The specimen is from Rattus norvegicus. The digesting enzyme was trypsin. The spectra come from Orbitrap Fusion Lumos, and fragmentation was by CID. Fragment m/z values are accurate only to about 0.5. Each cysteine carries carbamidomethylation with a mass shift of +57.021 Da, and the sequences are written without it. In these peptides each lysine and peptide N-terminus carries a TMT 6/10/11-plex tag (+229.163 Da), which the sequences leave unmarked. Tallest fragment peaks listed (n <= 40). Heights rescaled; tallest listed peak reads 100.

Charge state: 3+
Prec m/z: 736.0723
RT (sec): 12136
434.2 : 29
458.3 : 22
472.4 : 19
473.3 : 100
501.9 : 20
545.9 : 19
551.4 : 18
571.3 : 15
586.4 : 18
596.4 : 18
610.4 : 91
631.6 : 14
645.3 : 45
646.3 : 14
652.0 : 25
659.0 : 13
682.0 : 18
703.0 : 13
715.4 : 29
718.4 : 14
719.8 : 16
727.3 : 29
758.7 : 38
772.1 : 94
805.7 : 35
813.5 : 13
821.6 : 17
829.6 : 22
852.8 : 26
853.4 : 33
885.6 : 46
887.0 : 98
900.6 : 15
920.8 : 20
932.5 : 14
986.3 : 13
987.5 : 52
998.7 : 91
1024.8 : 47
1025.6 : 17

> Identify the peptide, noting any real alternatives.
IKGWFEPLVEDMQR - 0.99

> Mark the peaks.
434.2,y(3)
987.5,y(8)
932.5,y(13)++
472.4,b(4)++
545.9,b(5)++
610.4,b(6)++
659.0,b(7)++
715.4,b(8)++
829.6,b(10)++
887.0,b(11)++

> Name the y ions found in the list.
y3, y8 and y13.